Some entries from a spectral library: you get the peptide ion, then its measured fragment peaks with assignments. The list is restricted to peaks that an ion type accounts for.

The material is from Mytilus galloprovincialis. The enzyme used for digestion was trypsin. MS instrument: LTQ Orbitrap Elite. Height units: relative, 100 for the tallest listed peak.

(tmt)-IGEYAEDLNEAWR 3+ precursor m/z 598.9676
[102.0544, 18%] imm E,
[136.0756, 79%] imm Y,
[159.0914, 21%] imm W,
[175.1187, 29%] y1+,
[230.1708, 31%] intact tag,
[315.2596, 9%] a1+,
[343.2533, 20%] b1+,
[344.1711, 19%] y2-NH3+,
[361.1985, 22%] y2+,
[400.2771, 16%] b2+,
[432.2350, 27%] y3+,
[501.3224, 33%] a3+,
[529.3187, 100%] b3+,
[561.2748, 17%] y4+,
[664.3838, 34%] a4+,
[675.3167, 32%] y5+,
[692.3828, 64%] b4+,
[763.4158, 30%] b5+,
[788.4015, 12%] y6+,
[903.4343, 12%] y7+,
[1007.4873, 30%] b7+,
[1032.4750, 14%] y8+
Conf.: 0.99

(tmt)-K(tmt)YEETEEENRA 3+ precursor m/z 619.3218
[102.0550, 15%] imm E,
[136.0762, 10%] imm Y,
[229.1304, 12%] y2-NH3+,
[230.1707, 100%] intact tag,
[246.1566, 8%] y2+,
[294.2186, 7%] b1++,
[360.1995, 28%] y3+,
[489.2443, 8%] y4+,
[559.4343, 16%] a1+,
[722.4984, 13%] a2+,
[747.3260, 8%] y6+,
[748.8843, 10%] b8++,
[848.3741, 12%] y7+,
[879.5365, 20%] b3+,
[977.4197, 16%] y8+,
[980.5823, 9%] a4+,
[1008.5776, 15%] b4+,
[1081.6317, 11%] a5+,
[1106.4547, 11%] y9+,
[1109.6241, 18%] b5+,
[1210.6782, 17%] a6+,
[1238.6682, 33%] b6+,
[1269.5265, 28%] y10+,
[1367.7126, 19%] b7+
Conf.: 0.99

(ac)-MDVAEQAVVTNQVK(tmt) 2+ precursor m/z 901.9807
[146.0633, 12%] a1+,
[174.0583, 40%] b1+,
[230.1702, 65%] intact tag,
[289.0858, 81%] b2+,
[329.1453, 29%] internal AEQ,
[344.1568, 13%] internal TNQ,
[360.1590, 43%] a3+,
[376.2761, 50%] y1+,
[388.1538, 100%] b3+,
[400.1820, 11%] internal AEQA,
[459.1927, 39%] b4+,
[475.3428, 25%] y2+,
[588.2343, 17%] b5+,
[603.3994, 15%] y3+,
[717.4468, 25%] y4+,
[818.4946, 53%] y5+,
[917.5560, 22%] y6+,
[1087.6652, 27%] y8+
Conf.: 0.99